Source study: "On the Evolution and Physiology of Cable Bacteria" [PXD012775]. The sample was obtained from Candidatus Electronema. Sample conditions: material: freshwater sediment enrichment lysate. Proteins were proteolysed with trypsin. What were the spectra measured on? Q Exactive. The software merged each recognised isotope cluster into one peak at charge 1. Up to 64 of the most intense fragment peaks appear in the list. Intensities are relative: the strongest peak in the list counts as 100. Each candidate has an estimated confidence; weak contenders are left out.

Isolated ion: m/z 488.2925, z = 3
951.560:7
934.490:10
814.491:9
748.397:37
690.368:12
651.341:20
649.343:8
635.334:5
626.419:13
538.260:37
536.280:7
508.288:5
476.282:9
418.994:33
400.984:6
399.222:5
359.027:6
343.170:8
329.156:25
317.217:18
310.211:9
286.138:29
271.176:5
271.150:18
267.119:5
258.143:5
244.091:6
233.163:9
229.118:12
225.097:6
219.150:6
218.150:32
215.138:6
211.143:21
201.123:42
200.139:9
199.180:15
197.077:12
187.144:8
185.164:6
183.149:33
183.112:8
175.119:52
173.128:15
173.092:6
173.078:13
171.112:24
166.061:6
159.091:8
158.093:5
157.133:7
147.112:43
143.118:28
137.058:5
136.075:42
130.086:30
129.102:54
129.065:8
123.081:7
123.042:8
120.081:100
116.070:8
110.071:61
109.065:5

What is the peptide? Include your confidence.
1. LGDIIHSTPIVVAK (99%)

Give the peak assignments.
147.11  y1
218.15  y2
317.22  y3
626.42  y6
814.49  y8
951.56  y9
476.28  y9++
171.11  b2
286.14  b3
399.22  b4
934.49  b9
129.10  y1-H2O
130.09  y1-NH3
200.14  y2-H2O
201.12  y2-NH3
143.12  a2
258.14  a3
310.21  int PIV
110.07  immonium H

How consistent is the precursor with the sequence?
m/z (calc) = 488.2924; error = +0.1 ppm.

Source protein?
Carbohydrate binding domain-containing protein (CDV28_10754, A0A521G302), residues 1320 to 1333.

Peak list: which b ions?
b2, b3, b4 and b9.